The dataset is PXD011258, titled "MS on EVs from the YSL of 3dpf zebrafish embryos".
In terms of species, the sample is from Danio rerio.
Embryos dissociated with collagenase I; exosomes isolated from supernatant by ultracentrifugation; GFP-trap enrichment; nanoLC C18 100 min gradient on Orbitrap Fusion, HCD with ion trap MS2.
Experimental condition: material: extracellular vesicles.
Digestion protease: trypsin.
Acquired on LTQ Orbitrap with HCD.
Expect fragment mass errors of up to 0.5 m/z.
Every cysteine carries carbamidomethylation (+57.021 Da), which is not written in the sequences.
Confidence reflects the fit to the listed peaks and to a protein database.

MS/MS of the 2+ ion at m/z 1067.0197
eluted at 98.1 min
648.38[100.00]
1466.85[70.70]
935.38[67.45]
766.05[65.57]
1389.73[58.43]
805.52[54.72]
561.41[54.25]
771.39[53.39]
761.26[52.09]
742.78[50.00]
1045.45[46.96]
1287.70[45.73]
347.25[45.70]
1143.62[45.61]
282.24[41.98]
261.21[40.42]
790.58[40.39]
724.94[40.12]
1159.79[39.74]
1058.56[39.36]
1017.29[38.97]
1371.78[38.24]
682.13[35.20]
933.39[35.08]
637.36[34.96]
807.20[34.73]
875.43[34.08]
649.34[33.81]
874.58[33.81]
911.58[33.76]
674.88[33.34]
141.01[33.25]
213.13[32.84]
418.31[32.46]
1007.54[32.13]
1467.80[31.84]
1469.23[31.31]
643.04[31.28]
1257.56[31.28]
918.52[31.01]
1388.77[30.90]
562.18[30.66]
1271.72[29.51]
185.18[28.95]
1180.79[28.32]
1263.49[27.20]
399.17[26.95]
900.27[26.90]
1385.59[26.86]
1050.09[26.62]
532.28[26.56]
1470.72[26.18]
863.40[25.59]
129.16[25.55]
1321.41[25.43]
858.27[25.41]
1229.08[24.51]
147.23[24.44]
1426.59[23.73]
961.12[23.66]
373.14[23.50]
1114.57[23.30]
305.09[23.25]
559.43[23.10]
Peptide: VLCADWTENGLILSGGADNK, probability 99%
Modifications: only the fixed ones; Chemical formula: C91H145N25O32S; Mass error: +1.9 ppm; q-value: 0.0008; From protein: Ribosome biogenesis protein wdr12 (wdr12, Q6NX08); Location: 388-407; Taxon: Danio rerio
Fragment ions:
- y1-H2O, 129.16
- y1, 147.23
- a2, 185.18
- b2, 213.13
- y2, 261.21
- b3, 373.14
- b5, 559.43
- y6, 561.41
- y7, 648.38
- y7 isotope, 649.34
- y9, 874.58
- y18^2+, 961.12
- y13, 1287.70
- y14, 1388.77